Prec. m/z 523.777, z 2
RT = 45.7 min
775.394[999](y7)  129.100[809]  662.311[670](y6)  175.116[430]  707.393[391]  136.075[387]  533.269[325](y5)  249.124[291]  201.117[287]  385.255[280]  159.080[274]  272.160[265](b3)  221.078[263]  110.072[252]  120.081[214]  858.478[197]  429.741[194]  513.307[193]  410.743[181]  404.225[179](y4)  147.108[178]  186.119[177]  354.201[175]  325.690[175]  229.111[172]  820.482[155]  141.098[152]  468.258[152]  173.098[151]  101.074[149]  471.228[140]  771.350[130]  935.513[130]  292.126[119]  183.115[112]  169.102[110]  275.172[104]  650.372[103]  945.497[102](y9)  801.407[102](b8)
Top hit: TGILEESAAR - 99%
Mods: none; Chemical formula: C43H75N13O17; Organism: Gallus gallus; Precursor neutral mass: 1045.539 Da

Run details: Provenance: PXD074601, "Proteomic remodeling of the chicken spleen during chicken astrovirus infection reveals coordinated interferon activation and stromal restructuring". The sample is from Gallus gallus. The sample: strain: specific-pathogen-free White Leghorn; material: spleen; time: 4 days post-infection. The digest was prepared with trypsin. The mass spectrometer used for acquisition was Q Exactive.